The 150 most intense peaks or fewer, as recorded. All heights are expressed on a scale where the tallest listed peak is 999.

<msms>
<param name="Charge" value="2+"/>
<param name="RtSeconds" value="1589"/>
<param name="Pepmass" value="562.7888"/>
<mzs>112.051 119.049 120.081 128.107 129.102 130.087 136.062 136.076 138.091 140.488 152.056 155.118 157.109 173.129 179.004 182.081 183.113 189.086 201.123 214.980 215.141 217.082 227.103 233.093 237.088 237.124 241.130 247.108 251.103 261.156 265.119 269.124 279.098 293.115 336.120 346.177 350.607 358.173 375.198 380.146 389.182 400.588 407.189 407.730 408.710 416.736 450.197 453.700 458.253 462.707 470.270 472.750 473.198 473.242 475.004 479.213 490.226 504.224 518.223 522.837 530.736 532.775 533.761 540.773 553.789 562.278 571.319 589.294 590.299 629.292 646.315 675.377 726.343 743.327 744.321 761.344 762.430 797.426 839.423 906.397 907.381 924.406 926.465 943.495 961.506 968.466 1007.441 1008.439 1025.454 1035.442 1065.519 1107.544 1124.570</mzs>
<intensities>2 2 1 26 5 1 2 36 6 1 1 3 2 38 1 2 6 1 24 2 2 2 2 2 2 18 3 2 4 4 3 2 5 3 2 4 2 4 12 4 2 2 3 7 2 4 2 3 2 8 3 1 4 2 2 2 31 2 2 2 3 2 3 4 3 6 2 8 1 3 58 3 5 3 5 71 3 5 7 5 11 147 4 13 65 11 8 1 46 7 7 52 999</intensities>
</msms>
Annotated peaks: Imm-Y 136.076; y1 182.081; b2-NH3 269.124; y2-H2O 293.115; b7^2+ 407.730; y3-NH3 450.197; b4 470.270; parent-H2O^2+ 553.789; b5 571.319; y6 726.343; b7-NH3 797.426; y7 839.423; b8-NH3 926.465; b8 943.495; y8 968.466; parent 1124.570
Peptide matches:
  RELATSREY (confidence 90%)
Precursor mass error: +0.8 ppm; Matched intensity: 58%

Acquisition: This one is from Homo sapiens. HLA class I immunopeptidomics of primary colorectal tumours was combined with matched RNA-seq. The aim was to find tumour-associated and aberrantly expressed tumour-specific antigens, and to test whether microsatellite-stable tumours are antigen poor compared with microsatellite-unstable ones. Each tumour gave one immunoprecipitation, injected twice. Conditions of this sample: material: primary tumor tissue (sigmoid colon); clinical group: colon adenocarcinoma; extract: HLA class I peptides (W6/32 immunoprecipitation). A protease was not used on the sample before the peptides were measured. Tandem mass spectra were obtained on Orbitrap Ascend.